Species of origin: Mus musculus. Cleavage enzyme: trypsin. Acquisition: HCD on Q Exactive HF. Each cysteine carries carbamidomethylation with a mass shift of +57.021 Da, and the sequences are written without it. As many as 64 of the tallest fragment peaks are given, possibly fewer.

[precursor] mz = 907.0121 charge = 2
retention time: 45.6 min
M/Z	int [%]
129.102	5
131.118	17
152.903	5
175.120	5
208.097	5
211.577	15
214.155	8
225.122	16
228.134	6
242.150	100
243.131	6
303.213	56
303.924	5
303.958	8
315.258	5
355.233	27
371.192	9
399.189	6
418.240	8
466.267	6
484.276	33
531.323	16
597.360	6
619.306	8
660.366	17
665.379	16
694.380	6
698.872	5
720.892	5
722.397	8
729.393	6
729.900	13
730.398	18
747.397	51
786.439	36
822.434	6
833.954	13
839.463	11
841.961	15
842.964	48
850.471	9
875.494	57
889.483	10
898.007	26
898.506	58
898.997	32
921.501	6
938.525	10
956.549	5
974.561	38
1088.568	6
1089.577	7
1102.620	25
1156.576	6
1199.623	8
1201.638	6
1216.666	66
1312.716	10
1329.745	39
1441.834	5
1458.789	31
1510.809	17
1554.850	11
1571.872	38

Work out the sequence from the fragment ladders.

Neutral mass 1812.010 Da (precursor m/z 907.0121, 2+).

Take water plus a proton (19.018) as the start and read the y series from the C-terminus:
y2 303.213: +284.195 = tentatively K + R, order unknown
y3 418.240: +115.027 = D
y4 531.323: +113.083 = L/I
y5 660.366: +129.043 = E
y6 747.397: +87.031 = S
y7 875.494: +128.097 = K
y8 974.561: +99.067 = V
y9 1102.620: +128.059 = Q
y10 1216.666: +114.046 = N
y11 1329.745: +113.079 = L/I
y12 1458.789: +129.044 = E
y13 1571.872: +113.083 = L/I
End of the y ladder to MH+: 241.14 = tentatively L/I + Q, order unknown

From the N-terminus, the b series, with one proton (1.007) as its origin:
b2 242.150: +241.143 = tentatively L/I + Q, order unknown
b3 355.233: +113.083 = L/I
b4 484.276: +129.043 = E
b5 597.360: +113.084 = L/I
b7 839.463: +242.103 = tentatively N + Q, order unknown
b8 938.525: +99.062 = V
b? 1510.809: +572.284 = a gap that this step does not resolve
What is left from the last b ion to MH+ less water: 284.20 = tentatively K + R, order unknown

That gives [gap 241.143]LELNQVKSELD[gap 284.195]; these steps do not settle the rest. Any L could be I.

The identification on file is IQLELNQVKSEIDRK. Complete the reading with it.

IQ weighs 241.143, for the gap of 241.143.
RK weighs 284.196, for the gap of 284.195.
The whole peptide comes to 1812.011 Da, against 1812.010 measured.

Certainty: 99%
Fragment assignments: 129.102 y1-H2O; 214.155 a2; 225.122 b2-NH3; 228.134 internal-LN; 242.150 b2; 243.131 internal-LE; 303.213 y2; 355.233 b3; 371.192 internal-QLE; 418.240 y3; 466.267 b4-H2O; 484.276 b4; 531.323 y4; 597.360 b5; 660.366 y5; 665.379 y11++; 694.380 b6-NH3; 720.892 y12-H2O++; 729.393 y6-H2O; 729.900 y12++; 730.398 y12++ isotope; 747.397 y6; 786.439 y13++; 822.434 b7-NH3; 833.954 b14++; 839.463 b7; 841.961 y14-NH3++; 850.471 y14++; 875.494 y7; 898.007 p-H2O++; 898.506 p-NH3++; 921.501 b8-NH3; 938.525 b8; 956.549 y8-H2O; 974.561 y8; 1102.620 y9; 1216.666 y10; 1312.716 y11-NH3; 1329.745 y11; 1458.789 y12; 1510.809 b13; 1554.850 y13-NH3; 1571.872 y13